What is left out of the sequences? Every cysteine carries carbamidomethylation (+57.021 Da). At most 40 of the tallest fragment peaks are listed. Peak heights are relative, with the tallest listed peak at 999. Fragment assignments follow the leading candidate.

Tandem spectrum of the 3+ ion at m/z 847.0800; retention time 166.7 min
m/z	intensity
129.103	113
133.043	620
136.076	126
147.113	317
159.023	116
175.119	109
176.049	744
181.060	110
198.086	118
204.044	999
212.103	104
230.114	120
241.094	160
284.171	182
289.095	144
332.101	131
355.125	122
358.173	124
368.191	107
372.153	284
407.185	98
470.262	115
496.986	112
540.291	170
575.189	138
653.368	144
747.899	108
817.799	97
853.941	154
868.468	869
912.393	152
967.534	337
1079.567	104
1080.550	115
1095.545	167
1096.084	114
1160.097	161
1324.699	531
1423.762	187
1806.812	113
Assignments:
y1-H2O 129.10
imm C(cam) 133.04
y1 147.11
a1 176.05
b1 204.04
int QT-H2O 212.10
int QT 230.11
y2 284.17
b2 332.10
int TQQ 358.17
int QNE 372.15
y4 540.29
b4 575.19
y5 653.37
y13^2 747.90
y15-NH3^2 853.94
y7 868.47
y8 967.53
y20-NH3^2 1160.10
y11 1324.70
y12 1423.76
Candidates:
- (carb)-CQNEQLQTAVTQQVSQIQQHK	near certain
Modified residues: carbamylation on the N-terminus
Monoisotopic mass: 2538.2245 Da
Explained intensity: 74%
Backbone bonds with an ion: 12 of 20
Source protein: General vesicular transport factor p115 (USO1, O60763)
Residues: 678-698
Species: Homo sapiens
Neutral mass: 2538.218 Da
Order not shown by the fragments: N3-E4, Q5-T8, T11-Q13, S15-Q16

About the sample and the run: Sample organism: Homo sapiens. Conditions of this sample: strain: HEK293T; material: cells; method: Q Exactive, data-dependent MS/MS. Digestion of the proteins employed trypsin. For these spectra the fragmentation method was HCD.